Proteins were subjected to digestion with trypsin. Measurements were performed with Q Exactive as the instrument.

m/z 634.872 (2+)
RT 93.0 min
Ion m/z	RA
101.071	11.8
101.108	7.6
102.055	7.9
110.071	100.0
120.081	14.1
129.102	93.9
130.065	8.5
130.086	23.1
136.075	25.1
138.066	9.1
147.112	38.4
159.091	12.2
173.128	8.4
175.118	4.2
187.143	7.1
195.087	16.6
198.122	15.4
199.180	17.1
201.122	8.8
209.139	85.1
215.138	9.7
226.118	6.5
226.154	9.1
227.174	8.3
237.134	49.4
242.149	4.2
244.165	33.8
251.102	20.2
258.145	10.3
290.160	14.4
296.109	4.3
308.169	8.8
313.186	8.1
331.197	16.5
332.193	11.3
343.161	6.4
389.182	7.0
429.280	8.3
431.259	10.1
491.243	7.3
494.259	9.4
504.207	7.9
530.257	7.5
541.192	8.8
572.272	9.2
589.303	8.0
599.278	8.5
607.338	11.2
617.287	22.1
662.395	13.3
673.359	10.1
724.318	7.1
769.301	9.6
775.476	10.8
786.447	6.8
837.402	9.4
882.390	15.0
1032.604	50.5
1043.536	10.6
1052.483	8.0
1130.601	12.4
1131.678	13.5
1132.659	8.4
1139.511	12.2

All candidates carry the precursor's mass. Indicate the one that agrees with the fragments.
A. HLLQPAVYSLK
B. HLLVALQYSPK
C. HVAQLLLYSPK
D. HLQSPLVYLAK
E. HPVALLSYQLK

C
Matched b and y ion counts: 2 for A, 6 for B, 11 for C, 2 for D and 2 for E.

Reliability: 0.99
Annotated peaks:
y1 147.11
y2 244.17
y3 331.20
y4 494.26
y5 607.34
y9 1032.60
y10 1131.68
b2 237.13
b3 308.17
b6 662.40
b7 775.48
y1-H2O 129.10
y1-NH3 130.09
y2-H2O 226.15
y3-H2O 313.19
b3-H2O 290.16
a2 209.14
int. LL-CO 199.18
int. LL 227.17
int. QL 242.15
int. YS 251.10
imm(Q) 101.07
imm(K) 101.11
imm(H) 110.07
imm(Y) 136.08